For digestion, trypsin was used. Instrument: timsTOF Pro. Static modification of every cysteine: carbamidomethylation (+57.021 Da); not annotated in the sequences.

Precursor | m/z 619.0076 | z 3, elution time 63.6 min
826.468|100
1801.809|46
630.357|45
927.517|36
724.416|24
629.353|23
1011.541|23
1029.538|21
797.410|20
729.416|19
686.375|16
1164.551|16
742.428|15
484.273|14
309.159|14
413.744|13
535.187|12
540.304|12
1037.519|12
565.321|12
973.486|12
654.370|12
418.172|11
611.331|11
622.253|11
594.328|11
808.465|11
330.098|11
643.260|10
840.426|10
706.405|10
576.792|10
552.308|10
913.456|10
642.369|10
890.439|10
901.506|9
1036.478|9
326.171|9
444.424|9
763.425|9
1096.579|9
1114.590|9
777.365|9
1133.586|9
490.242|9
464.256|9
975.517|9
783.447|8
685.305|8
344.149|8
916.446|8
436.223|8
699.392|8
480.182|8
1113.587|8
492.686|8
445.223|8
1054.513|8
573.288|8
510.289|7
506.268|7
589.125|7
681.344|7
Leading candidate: ITTIEAIGETPVGQAVQK
Confidence: probable, 90%
Elemental formula: C81H139N21O28
Mass error: -4.8 ppm
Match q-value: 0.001
Order not fixed by the main ion series: I1-A6, G8-E9, G13-K18
Explained peaks:
826.468 → y8
630.357 → y6
927.517 → y9
724.416 → b7-H2O
629.353 → b6
1011.541 → b10-H2O
1029.538 → b10
729.416 → y7
742.428 → b7
413.744 → y8^2
540.304 → b5-H2O
611.331 → b6-H2O
552.308 → int PVGQAV
1096.579 → y11-NH3
1114.590 → y11 13C
464.256 → y9^2
1113.587 → y11
445.223 → int TTIE